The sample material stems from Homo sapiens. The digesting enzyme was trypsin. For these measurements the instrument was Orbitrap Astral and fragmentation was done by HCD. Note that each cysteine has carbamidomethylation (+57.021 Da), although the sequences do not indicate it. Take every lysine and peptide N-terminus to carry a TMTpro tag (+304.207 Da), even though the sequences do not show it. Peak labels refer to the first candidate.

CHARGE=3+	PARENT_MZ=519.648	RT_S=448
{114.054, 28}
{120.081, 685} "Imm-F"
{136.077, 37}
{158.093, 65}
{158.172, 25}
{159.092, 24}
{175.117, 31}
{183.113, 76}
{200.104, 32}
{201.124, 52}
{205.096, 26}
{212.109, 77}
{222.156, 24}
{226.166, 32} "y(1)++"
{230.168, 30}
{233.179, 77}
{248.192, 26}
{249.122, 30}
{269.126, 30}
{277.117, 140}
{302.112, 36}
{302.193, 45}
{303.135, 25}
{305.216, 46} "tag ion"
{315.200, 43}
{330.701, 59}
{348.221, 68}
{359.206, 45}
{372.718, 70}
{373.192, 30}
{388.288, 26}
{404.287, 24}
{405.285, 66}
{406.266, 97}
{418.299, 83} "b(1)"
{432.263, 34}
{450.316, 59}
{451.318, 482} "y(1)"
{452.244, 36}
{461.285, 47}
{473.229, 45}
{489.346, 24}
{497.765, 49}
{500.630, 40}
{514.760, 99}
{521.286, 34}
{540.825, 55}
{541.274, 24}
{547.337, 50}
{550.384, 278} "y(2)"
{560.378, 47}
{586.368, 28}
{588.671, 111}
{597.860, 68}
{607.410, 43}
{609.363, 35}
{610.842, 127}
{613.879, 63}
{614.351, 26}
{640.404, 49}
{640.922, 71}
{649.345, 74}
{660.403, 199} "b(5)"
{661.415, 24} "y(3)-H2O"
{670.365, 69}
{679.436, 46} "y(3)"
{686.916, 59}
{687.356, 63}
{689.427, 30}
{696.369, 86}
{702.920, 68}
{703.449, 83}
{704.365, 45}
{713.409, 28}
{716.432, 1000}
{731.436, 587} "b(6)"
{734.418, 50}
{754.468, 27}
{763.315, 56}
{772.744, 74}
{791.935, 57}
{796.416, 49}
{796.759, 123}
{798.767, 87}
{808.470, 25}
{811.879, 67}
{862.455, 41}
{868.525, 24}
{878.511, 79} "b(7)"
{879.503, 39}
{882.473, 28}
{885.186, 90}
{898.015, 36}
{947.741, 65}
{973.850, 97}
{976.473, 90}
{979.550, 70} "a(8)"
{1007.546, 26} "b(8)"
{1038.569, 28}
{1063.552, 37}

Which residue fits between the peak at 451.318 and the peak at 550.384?
The residue matching the gap of 99.066 is valine (V), residue mass 99.068.

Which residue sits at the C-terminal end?
Lysine, written K.

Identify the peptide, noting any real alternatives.
LGAGGAFEVK (firm, 98%)

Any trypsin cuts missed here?
No missed sites.

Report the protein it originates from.
Microtubule-associated serine/threonine-protein kinase 1 (MAST1, Q9Y2H9), residues 633 to 642.